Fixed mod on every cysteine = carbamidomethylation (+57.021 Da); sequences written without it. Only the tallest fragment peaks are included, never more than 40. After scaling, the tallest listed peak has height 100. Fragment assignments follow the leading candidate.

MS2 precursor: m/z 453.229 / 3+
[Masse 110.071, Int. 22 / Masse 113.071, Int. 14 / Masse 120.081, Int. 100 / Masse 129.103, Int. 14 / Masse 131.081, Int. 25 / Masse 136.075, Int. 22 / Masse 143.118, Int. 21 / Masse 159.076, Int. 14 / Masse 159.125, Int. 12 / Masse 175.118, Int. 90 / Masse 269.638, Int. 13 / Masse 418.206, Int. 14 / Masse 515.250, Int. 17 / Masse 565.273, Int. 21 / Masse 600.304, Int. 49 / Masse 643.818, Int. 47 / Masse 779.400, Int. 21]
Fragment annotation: 175.12 y1 +R; 418.21 y3 +QD; 565.27 y4 +F; 779.40 y6 +TL; 515.25 y8^2 +ID(na); 600.30 y10^2 +GI; 643.82 y11^2 +S; 159.08 b2 +AS; 131.08 a2; 120.08 imm(F)
Peptide: ASGIIDTLFQDR with a sodium ion in place of a proton (+21.982 Da) (unlocalised)
Certainty: 0.90
Neutral mass: 1356.665 Da

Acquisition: The protease used was trypsin. Spectra were acquired on Q Exactive Plus.